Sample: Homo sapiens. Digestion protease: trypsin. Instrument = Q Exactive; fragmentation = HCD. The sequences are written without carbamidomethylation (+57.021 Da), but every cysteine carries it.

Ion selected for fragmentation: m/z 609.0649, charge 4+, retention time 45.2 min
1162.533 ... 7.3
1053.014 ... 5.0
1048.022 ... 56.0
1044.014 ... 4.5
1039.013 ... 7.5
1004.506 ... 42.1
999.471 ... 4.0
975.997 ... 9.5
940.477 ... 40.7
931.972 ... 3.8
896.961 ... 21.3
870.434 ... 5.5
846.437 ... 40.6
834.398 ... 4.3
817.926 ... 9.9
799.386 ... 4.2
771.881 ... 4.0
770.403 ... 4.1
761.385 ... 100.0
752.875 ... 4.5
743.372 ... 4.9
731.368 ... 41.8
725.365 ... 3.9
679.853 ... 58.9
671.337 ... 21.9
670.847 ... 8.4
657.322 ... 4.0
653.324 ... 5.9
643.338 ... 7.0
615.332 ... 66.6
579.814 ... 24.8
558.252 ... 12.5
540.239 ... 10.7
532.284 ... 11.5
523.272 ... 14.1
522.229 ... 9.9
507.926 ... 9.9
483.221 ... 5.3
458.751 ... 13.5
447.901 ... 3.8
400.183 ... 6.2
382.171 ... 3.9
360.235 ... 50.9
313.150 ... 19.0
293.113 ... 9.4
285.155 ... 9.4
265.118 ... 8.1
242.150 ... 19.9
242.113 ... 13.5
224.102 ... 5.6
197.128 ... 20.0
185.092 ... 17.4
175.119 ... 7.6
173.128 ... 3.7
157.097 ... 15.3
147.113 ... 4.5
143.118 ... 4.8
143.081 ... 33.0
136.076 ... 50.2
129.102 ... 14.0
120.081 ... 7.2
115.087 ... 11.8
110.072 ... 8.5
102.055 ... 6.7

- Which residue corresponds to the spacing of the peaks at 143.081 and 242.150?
  That is a gap of 99.069, so it matches valine (V) (residue mass 99.068).

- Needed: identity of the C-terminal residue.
  Arginine (R).

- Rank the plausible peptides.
  AAVPSGASTGIYEALELRDGDKGR
Conf.: very high
Lower-ranked matches: none close

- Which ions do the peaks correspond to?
  102.055 -> Imm-E; 115.087 -> a2; 136.076 -> Imm-Y; 143.081 -> b2; 157.097 -> PS-CO internal; 175.119 -> y1; 185.092 -> PS internal; 197.128 -> VP internal; 224.102 -> PSG-H2O internal; 242.113 -> PSG internal; 242.150 -> b3; 265.118 -> YE-CO internal; 293.113 -> YE internal; 313.150 -> PSGA internal; 360.235 -> y3; 400.183 -> PSGAS internal; 458.751 -> y8^2; 507.926 -> y13^3; 523.272 -> y9^2; 532.284 -> y5; 579.814 -> y10^2; 615.332 -> y11^2; 670.847 -> y12-H2O^2; 671.337 -> y12-NH3^2; 679.853 -> y12^2; 731.368 -> y21^3; 752.875 -> y13-NH3^2; 761.385 -> y13^2; 799.386 -> b10; 817.926 -> y14^2; 846.437 -> y15^2; 896.961 -> y16^2; 931.972 -> y17-NH3^2; 940.477 -> y17^2; 975.997 -> y18^2; 1004.506 -> y19^2; 1039.013 -> y20-H2O^2; 1048.022 -> y20^2

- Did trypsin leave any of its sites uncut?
  2, located after R18 and K22.

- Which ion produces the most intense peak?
  m/z 761.385 corresponds to y13^2, i.e. the last 13 residues (YEALELRDGDKGR), charge 2+.

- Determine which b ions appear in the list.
  b2, b3 and b10.